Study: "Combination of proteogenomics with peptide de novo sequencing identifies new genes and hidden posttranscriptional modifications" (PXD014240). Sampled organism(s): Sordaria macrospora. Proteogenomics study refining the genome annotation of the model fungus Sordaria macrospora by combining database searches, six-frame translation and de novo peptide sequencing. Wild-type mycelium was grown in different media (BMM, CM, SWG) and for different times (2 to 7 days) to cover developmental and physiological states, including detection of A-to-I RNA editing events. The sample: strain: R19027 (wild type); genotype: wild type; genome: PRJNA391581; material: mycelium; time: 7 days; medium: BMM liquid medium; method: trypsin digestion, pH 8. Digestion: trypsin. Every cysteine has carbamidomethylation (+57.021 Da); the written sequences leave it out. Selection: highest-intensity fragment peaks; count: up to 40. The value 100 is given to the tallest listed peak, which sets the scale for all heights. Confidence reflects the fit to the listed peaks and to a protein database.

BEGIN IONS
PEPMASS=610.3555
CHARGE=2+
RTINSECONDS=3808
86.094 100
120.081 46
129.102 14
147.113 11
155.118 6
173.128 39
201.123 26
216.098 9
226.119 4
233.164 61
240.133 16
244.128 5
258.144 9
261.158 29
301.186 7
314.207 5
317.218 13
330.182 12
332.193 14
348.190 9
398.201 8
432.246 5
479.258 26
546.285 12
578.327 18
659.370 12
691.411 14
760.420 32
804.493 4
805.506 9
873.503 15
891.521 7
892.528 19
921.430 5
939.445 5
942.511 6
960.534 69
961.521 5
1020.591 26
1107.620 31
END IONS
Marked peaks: 86.094 imm(L/I); 120.081 imm(F); 173.128 a2; 261.158 y2; 479.258 y4; 201.123 b2; 578.327 y5; 240.133 b3-18; 873.503 y8-18; 129.102 y1-18; 691.411 y6; 332.193 y3; 147.113 y1; 258.144 b3; 216.098 internal SGA; 398.201 b5-18; 891.521 y8; 314.207 internal SLL; 244.128 y2-17; 804.493 y7
Ranking:
#1 LSGASLLVFANK | firm
Molecular formula: C56H94N14O16
Calculated monoisotopic mass: 1218.6972 Da
Backbone bonds with an ion: 10 of 11
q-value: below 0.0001
Protein: Abnormal eversion of vulva protein 20 (SMACR_02221, A0A8S8ZRP5)
Location: 113-124
Taxon: Sordaria macrospora
Observed mass: 1218.696 Da
Order taken from the database: L1-S2
Likely co-fragmented peptide: IFSLTLNDGIK, 2+, precursor 610.85. Ions: 317.218 y3; 348.190 b3; 432.246 y4; 546.285 y5; 659.370 y6; 760.420 y7; 960.534 y9